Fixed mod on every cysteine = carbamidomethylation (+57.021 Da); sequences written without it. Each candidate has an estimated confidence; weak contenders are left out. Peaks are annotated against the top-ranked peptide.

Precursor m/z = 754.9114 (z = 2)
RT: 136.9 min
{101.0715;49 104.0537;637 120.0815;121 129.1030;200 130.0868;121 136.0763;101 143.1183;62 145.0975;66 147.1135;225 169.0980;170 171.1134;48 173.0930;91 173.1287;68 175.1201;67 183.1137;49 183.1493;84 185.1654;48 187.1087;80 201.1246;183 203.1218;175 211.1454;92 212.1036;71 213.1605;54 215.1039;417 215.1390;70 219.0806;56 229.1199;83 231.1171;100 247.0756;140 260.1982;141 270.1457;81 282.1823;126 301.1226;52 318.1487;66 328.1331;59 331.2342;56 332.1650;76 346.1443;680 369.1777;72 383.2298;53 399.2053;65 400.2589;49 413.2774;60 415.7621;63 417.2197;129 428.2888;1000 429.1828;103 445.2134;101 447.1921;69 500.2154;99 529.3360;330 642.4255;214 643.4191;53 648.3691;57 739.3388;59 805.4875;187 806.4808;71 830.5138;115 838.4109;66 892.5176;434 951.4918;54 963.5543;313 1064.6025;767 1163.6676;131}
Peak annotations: {"147.11": "y1", "260.20": "y2", "331.23": "y3", "428.29": "y4", "529.34": "y5", "642.43": "y6", "805.49": "y7", "892.52": "y8", "963.55": "y9", "1064.60": "y10", "1163.67": "y11", "215.10": "b2", "346.14": "b3", "445.21": "b4", "129.10": "y1-18", "130.09": "y1-17", "328.13": "b3-18", "187.11": "a2", "318.15": "a3", "417.22": "a4", "145.10": "internal TA-28", "169.10": "internal PA", "173.09": "internal TA", "173.13": "internal VT-28", "183.11": "internal VT-18", "201.12": "internal VT", "203.12": "internal MV-28", "215.14": "internal IT", "219.08": "internal N(+0.98)M-28", "231.12": "internal MV", "247.08": "internal N(+0.98)M", "270.15": "internal TPA", "282.18": "internal PAL", "332.17": "internal MVT", "383.23": "internal ITPA", "447.19": "internal N(+0.98)MVT", "104.05": "immonium M", "136.08": "immonium Y"}
Possible identities:
1. VN(+0.98)MVTASYITPALK	99%
Modified residues: deamidation on N2 | Molecular formula: C68H113N15O21S | Matched intensity: 81% | Bond coverage: 12 of 13 | Source protein: Alpha-aminoadipic semialdehyde synthase, mitochondrial (AASS, Q9UDR5) | Position in protein: 571-584 | Taxon: Homo sapiens | Measured neutral mass: 1507.808 Da | Residues whose order the peaks leave open: V1-N2

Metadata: The sample is from Homo sapiens. Conditions of this sample: method: Q Exactive, LC-MS/MS. Proteins were cut into peptides with trypsin. Fragmented using HCD.